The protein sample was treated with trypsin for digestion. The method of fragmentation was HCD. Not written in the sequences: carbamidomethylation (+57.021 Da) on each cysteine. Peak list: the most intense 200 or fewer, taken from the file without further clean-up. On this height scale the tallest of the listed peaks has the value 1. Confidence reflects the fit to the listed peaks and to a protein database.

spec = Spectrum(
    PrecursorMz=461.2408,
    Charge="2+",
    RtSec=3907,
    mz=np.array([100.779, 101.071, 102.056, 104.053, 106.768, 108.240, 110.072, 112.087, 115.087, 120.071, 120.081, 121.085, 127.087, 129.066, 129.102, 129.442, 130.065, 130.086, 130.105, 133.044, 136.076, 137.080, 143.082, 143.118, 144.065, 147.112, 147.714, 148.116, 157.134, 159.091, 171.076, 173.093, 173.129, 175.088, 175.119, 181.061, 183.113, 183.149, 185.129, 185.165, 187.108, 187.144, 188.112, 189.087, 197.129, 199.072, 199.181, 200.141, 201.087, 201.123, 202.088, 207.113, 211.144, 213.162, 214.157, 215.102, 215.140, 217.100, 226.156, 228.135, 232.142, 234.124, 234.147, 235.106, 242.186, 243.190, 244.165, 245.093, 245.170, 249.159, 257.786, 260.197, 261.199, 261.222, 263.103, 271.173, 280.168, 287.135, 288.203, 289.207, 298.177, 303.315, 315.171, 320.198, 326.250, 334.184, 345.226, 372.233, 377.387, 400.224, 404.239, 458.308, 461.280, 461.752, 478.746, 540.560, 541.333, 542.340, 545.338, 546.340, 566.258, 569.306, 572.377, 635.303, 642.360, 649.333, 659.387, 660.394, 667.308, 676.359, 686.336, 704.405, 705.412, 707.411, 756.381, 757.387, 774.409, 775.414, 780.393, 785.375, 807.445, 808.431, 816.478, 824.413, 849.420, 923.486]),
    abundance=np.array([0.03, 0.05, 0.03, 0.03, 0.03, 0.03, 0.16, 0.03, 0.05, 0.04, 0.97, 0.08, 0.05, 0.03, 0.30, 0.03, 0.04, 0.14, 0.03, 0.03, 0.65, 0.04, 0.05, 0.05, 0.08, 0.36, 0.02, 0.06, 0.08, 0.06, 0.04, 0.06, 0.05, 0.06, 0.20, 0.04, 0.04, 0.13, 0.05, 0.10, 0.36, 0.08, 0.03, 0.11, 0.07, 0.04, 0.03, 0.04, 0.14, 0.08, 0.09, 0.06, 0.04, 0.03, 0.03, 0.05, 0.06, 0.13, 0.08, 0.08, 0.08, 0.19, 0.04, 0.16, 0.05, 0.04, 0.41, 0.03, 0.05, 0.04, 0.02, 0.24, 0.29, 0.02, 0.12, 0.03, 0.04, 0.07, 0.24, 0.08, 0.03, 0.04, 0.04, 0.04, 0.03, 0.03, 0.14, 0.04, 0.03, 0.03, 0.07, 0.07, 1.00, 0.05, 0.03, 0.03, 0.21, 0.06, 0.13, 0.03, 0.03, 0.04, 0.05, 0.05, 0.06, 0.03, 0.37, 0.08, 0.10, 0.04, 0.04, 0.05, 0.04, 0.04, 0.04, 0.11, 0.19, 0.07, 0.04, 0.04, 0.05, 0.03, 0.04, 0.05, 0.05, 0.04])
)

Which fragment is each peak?
y1 +R = 175.119, y2 +G = 232.142, y3 +I = 345.226, y4 +L = 458.308, y5 +S = 545.338, y6 +N = 659.387, y7 +D = 774.409, b2 +FD = 263.103, y6-NH3 = 642.360, y7-NH3 = 757.387, b2-H2O = 245.093, a2 = 235.106, immonium R-NH3 = 112.087, immonium F = 120.081, immonium F isotope = 121.085, y5 isotope = 546.340, y6 isotope = 660.394, y7 isotope = 775.414

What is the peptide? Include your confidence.
1) FDNSLIGR, 0.99

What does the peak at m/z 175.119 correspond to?
Ion: y1. m/z: 175.119. Corresponds to the last residue (R), charge 1+.

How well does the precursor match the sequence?
Using the theoretical m/z of 461.2431, one obtains an error of -4.9 ppm.

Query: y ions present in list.
y1, y2, y3, y4, y5, y6 and y7.